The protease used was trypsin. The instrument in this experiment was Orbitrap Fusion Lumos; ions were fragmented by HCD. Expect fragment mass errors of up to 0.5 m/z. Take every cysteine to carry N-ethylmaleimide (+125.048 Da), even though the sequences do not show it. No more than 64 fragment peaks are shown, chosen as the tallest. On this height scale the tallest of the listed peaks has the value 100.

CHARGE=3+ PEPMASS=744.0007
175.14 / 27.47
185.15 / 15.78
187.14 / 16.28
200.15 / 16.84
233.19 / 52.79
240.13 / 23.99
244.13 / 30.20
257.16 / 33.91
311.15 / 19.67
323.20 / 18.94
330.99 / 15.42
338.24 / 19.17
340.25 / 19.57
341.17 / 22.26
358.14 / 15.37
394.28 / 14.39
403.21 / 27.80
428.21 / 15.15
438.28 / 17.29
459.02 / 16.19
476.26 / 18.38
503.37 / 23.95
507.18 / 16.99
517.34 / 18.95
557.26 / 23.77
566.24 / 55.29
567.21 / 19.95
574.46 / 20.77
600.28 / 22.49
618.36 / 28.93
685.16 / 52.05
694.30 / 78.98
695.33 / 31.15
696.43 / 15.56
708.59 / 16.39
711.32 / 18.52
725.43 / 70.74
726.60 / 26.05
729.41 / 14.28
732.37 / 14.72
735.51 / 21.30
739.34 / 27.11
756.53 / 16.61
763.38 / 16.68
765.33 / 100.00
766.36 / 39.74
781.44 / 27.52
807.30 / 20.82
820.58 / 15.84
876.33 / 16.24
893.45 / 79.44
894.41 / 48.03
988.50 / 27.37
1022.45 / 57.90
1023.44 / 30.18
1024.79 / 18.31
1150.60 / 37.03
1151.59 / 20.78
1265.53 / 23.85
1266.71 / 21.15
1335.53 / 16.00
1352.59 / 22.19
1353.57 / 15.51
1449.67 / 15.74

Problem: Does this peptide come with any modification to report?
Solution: No.

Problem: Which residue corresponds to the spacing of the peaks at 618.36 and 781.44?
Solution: Here the gap is 163.08, a match for tyrosine (Y) with its residue mass of 163.06.

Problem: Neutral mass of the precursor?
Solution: It is 2228.980 Da, since (m/z − 1.00728) × 3 gives that value.

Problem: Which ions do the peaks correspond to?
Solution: 175.14 y1; 233.19 a2; 403.21 y2; 517.34 b4; 566.24 y3; 567.21 y3 isotope; 600.28 b5-H2O; 618.36 b5; 694.30 y4; 695.33 y4 isotope; 725.43 y12++; 763.38 b6-H2O; 765.33 y5; 766.36 y5 isotope; 781.44 b6; 807.30 y13++; 876.33 y6-NH3; 893.45 y6; 894.41 y6 isotope; 1022.45 y7; 1023.44 y7 isotope; 1265.53 y10; 1266.71 y10 isotope; 1335.53 y11-NH3; 1352.59 y11; 1353.57 y11 isotope; 1449.67 y12

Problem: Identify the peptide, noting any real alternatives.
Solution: FIQQTYPSGGEEQAQYCR
Chance of being right: 99%

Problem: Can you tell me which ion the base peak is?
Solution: The signal at m/z 765.33 is annotated y5: the last 5 residues (AQYCR), charge 1+.